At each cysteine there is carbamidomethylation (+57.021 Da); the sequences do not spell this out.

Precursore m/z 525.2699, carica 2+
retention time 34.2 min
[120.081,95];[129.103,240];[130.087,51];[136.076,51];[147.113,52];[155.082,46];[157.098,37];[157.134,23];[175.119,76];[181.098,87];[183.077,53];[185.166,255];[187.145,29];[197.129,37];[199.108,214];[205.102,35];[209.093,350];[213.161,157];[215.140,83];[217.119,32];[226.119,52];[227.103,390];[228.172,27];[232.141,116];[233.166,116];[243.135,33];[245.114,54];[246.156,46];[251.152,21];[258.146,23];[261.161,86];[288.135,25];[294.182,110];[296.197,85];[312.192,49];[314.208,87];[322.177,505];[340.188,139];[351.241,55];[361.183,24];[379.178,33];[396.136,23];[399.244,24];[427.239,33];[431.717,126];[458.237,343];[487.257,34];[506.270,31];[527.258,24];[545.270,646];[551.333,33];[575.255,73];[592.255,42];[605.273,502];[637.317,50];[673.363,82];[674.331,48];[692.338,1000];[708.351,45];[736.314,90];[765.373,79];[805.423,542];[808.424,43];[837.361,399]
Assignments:
175.119 → y1 +R
232.141 → y2 +G
361.183 → y3 +E
458.237 → y4 +P
545.270 → y5 +S
692.338 → y6 +F
805.423 → y7 +I
245.114 → b2 +[Acetyl]-TT
527.258 → y5-18
674.331 → y6-18
227.103 → b2-18
340.188 → b3-18
487.257 → b4-18
217.119 → a2
187.145 → TI-28 internal
197.129 → TI-18 internal
215.140 → TI internal
233.166 → IF-28 internal
261.161 → IF internal
120.081 → Imm-F
Putative peptide: [Acetyl]-TTIFSPEGR [secure, 99%]
PTMs: acetylation on the N-terminus
Elemental formula: C46H72N12O16
Precursor error: +6.0 ppm
Cleavages seen: 7 of 8
Protein's organism: Homo sapiens
Precursor neutral mass: 1048.525 Da

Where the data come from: Organism(s): Homo sapiens. Proteins were subjected to digestion with trypsin. Fragmentation technique: HCD.